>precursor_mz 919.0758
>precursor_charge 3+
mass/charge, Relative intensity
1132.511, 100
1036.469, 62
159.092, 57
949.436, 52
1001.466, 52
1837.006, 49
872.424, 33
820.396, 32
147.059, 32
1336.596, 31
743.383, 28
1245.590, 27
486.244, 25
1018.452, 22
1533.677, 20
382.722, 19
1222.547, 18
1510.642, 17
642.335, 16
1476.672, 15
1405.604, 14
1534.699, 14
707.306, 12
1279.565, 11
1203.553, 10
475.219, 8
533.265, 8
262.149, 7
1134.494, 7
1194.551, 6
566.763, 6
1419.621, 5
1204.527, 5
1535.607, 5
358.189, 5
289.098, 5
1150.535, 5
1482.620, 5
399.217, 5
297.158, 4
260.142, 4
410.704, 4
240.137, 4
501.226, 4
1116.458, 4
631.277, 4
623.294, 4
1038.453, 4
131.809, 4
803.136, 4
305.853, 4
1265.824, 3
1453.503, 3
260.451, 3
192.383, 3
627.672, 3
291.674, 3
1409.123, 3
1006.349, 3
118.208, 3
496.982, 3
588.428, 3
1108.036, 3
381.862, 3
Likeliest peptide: (+229.16)-C(+71.04)EC(+71.04)IESWGGC(+71.04)IMEETGVSHSR, near certain
Modified residues: a TMT 6/10/11-plex tag on the N-terminus, propionamide on C1, propionamide on C3 and propionamide on C10
Monoisotopic mass: 2754.2073 Da
Share of listed intensity explained: 73%
Bond coverage: 17 of 20
Protein: Disintegrin and metalloproteinase domain-containing protein 23 (Adam23, Q9R1V7)
Organism: Mus musculus
Precursor neutral mass: 2754.206 Da
Fragment matches: y2 262.149 | y3 399.217 | y4 486.244 | y6 642.335 | y7 743.383 | y8 872.424 | y9 1001.466 | y10 1132.511 | y10^2+ 566.763 | y11 1245.590 | y11^2+ 623.294 | y12 1419.621 | y13 1476.672 | y14 1533.677 | b2 533.265 | b3 707.306 | b4 820.396 | b5 949.436 | b6 1036.469 | b7 1222.547 | b8 1279.565 | b9 1336.596 | b10 1510.642 | b6-H2O 1018.452 | b7-H2O 1204.527 | a7 1194.551 | internal-GGC(+71.04) 289.098 | imm. W 159.092

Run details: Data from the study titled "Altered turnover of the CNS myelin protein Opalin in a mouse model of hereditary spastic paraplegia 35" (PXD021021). Sample species: Mus musculus. Recorded for this sample: material: brain myelin; mixed conditions: wild type and FA2H knockout at 6, 13 and 17 months. Peptides were produced with trypsin as the protease. The instrument was LTQ Orbitrap Velos. The software merged each recognised isotope cluster into one peak at charge 1.